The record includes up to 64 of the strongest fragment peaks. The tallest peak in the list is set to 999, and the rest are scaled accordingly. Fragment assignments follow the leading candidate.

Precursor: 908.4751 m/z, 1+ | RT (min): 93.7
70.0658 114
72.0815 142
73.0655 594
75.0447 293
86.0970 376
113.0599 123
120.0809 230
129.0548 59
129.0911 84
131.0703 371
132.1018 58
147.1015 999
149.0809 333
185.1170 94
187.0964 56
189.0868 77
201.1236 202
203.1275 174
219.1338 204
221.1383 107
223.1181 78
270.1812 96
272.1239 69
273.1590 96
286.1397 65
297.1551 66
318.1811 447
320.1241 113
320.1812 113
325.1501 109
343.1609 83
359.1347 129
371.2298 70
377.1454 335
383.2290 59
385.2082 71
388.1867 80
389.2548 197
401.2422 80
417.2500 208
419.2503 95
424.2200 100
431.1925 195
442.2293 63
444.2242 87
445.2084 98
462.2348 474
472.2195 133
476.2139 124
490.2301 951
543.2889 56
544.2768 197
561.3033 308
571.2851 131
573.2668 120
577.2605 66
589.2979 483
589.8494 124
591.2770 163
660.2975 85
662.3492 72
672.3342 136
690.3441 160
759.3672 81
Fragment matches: y1+ +L at 132.10 | y2+ +S at 219.13 | y3+ +T at 320.18 | y4+ +V at 419.25 | b3+ +GDF at 320.12 | b4+ +G at 377.15 | b5+ +L at 490.23 | b6+ +V at 589.30 | b7+ +T at 690.34 | y2-H2O+ at 201.12 | y4-H2O+ at 401.24 | b4-H2O+ at 359.13 | b5-H2O+ at 472.22 | b6-H2O+ at 571.29 | b7-H2O+ at 672.33 | b8-H2O+ at 759.37 | a5+ at 462.23 | a6+ at 561.30 | a7+ at 662.35 | internal-GLV at 270.18 | internal-FGL at 318.18 | internal-GLVT at 371.23 | internal-FGLV at 417.25 | imm(V) at 72.08 | imm(L/I) at 86.10 | imm(F) at 120.08
Best hit: GDFGLVTSL
Posterior probability: 0.99
Close rivals: none in contention
Precursor mass error: +3.0 ppm
Cleavages seen: 6 of 8
Protein match: Interferon-induced, double-stranded RNA-activated protein kinase (EIF2AK2, P19525)
Organism: Homo sapiens
Precursor neutral mass: 907.468 Da
Residues whose order the peaks leave open: G1-F3

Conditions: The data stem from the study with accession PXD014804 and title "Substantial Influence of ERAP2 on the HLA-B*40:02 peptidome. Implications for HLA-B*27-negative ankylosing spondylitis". The biological source of the sample is Homo sapiens. Conditions of this sample: strain: HMy2.C1R transfected with HLA-B*40:02; material: B lymphoblastoid cells; extract: HLA class I-bound peptides (W6/32 immunoaffinity, acid elution). Prep note: protease digestion skipped. For these measurements the instrument was Q Exactive and fragmentation was done by HCD.